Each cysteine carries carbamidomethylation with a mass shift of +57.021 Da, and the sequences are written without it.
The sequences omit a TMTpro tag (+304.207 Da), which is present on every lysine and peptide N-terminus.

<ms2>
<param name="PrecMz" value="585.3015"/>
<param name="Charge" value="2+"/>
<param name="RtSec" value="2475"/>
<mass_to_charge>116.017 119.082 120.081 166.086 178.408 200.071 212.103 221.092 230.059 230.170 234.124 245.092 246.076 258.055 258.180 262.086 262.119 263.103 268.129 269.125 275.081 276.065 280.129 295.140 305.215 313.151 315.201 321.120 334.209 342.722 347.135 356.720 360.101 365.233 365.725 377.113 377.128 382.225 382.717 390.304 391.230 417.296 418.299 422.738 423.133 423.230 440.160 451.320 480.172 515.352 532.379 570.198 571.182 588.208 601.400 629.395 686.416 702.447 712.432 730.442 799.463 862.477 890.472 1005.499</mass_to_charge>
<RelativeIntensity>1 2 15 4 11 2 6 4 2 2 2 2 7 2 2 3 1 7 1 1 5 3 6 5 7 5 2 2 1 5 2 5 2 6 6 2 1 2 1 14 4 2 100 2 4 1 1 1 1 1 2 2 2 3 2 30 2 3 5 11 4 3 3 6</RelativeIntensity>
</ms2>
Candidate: LPNTCNF - 99%
Formula: C45[13C]7H81N11[15N]2O15S
Mass error: +1.1 ppm
Explained intensity: 68%
Bond coverage: 6 of 6
From protein: Selenocysteine lyase (SCLY, Q96I15)
Protein positions: 355-361
Fragment ions: 418.299 = b1 | 629.395 = b3 | 120.081 = imm. F | 390.304 = a1 | 730.442 = b4 | 263.103 = y2-NH3 | 305.215 = intact tag | 212.103 = internal PN | 280.129 = y2 | 712.432 = b4-H2O | 313.151 = internal PNT | 275.081 = internal CN | 295.140 = internal PNT-H2O | 166.086 = y1 | 423.133 = y3-NH3 | 890.472 = b5 | 702.447 = a4 | 862.477 = a5 | 262.086 = internal TC | 601.400 = a3 | 440.160 = y3 | 515.352 = b2 | 262.119 = y2-H2O

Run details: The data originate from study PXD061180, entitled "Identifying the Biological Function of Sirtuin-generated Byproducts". The sample comes from Homo sapiens. The sample: strain: HCT116; material: cell lysate; extract: soluble fraction after 48-58 °C heat gradient; multiplexed treatments: water control, O-acetyl-ADP-ribose, ADP-ribose, nicotinamide, NAD, AMP (1 mM each). Proteins were cut into peptides with trypsin. The mass spectrometer used was Orbitrap Fusion Lumos, with HCD as the fragmentation method.